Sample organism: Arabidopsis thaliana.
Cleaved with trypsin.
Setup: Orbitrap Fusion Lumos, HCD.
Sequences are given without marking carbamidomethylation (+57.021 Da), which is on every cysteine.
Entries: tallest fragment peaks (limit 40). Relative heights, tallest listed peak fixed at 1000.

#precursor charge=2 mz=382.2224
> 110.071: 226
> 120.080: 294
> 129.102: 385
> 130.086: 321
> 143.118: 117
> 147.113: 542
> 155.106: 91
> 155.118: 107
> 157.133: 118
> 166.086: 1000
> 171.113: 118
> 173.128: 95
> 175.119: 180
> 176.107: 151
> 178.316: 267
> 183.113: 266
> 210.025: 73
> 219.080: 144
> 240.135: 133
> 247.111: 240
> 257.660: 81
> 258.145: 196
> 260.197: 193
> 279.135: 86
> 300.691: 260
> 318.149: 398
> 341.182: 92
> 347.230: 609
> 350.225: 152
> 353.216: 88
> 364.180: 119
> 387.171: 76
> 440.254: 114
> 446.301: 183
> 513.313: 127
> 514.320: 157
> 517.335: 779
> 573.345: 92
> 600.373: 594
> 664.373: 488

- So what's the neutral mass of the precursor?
  762.430 Da, obtained as 2 × (m/z − 1.00728).

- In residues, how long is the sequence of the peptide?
  Its length is 7 residues.

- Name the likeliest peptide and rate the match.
  VM(ox)AVSLK
Confidence: firm

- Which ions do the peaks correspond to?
  129.102 y1-H2O; 130.086 y1-NH3; 147.113 y1; 183.113 b2-CH4SO; 240.135 AVS-H2O internal; 247.111 b2; 258.145 AVS internal; 260.197 y2; 318.149 b3; 347.230 y3; 350.225 parent-CH4SO 2+; 353.216 b4-CH4SO; 440.254 b5-CH4SO; 446.301 y4; 517.335 y5; 600.373 y6-CH4SO; 664.373 y6

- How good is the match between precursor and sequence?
  The calculated m/z comes out at 382.2228, for an error of -0.9 ppm.

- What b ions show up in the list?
  b2 and b3.

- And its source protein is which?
  YTH domain-containing protein ECT3 (ECT3, F4K1Z0), residues 221 to 227 (other genes whose proteins hold it: 4).